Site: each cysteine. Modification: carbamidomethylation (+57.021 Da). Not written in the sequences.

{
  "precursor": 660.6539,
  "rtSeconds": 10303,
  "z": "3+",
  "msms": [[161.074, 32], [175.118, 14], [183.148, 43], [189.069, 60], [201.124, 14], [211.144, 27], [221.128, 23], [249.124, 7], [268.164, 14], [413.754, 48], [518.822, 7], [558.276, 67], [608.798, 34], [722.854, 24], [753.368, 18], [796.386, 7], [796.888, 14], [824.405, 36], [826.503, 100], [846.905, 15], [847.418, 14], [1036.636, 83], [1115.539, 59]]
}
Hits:
#1 GMVTFLDTPGHAAFTQMR (very high)
Modified residues: none
Formula: C87H134N24O25S2
Calculated mass: 1978.9393 Da
Mass error: +0.3 ppm
Intensity explained: 56%
Bond coverage: 9 of 17
Source protein: Translation initiation factor IF-2 (infB, Q88DV7)
Organism: Pseudomonas putida
Neutral mass: 1978.940 Da
Residues the ladder does not order: G1-M2, L6-D7, P9-H11, A13-M17
Peaks accounted for: 161.074 a2, 175.118 y1, 189.069 b2, 201.124 int. VT, 221.128 int. TF-CO, 249.124 int. TF, 558.276 y10++, 608.798 y11++, 722.854 y13++, 753.368 y6, 796.386 y14++, 796.888 y14++ isotope, 824.405 y7, 846.905 y15++, 1115.539 y10

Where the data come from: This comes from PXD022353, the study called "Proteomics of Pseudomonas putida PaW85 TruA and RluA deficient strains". Taxon: Pseudomonas putida KT2440. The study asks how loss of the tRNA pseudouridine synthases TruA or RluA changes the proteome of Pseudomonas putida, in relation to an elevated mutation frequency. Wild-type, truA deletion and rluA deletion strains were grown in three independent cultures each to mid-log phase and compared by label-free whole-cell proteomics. Recorded for this sample: strain: PaW85 (KT2440 isogenic); material: whole cells; genotype: wild type; medium: M9 glucose + casamino acids; time: mid-log phase. Proteins were proteolysed with trypsin. The instrument was LTQ Orbitrap XL.